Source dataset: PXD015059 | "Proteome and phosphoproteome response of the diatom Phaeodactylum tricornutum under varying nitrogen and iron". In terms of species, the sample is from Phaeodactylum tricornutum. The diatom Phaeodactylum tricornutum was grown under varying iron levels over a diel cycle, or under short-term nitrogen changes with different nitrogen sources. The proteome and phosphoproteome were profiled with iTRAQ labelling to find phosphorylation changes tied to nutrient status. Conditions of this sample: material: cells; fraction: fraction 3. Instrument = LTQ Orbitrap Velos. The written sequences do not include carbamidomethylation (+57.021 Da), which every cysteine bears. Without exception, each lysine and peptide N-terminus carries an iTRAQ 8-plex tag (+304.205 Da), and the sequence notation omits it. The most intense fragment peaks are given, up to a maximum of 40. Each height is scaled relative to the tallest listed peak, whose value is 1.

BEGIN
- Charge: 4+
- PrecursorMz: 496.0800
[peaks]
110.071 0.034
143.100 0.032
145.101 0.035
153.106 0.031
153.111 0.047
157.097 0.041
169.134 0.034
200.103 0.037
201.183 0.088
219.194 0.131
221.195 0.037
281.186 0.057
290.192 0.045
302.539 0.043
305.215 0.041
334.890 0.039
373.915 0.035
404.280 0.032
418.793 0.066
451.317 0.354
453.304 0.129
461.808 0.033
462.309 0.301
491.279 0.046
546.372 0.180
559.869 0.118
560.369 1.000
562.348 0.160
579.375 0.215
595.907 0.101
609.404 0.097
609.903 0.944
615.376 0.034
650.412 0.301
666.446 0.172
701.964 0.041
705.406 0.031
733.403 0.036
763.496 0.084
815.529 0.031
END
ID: VKSPVVIAQK
Posterior probability: 99%
PTMs: only the fixed ones
Formula: C70[13C]21H161N22[15N]3O22
Calculated monoisotopic mass: 1980.2864 Da
Error: +2.3 ppm
Matched intensity: 74%
Cleavages seen: 8 of 9
Residues the ladder does not order: P4-V5
Peak identities: 560.369 = b5 2+, 609.903 = b6 2+, 451.317 = y1, 462.309 = b3 2+, 650.412 = y3, 579.375 = y2, 666.446 = b7 2+, 562.348 = y2-NH3, 453.304 = b3-H2O 2+, 763.496 = y4, 418.793 = b2 2+, 290.192 = y2 2+, 305.215 = cleaved tag, 701.964 = b8 2+, 200.103 = internal AQ, 404.280 = b1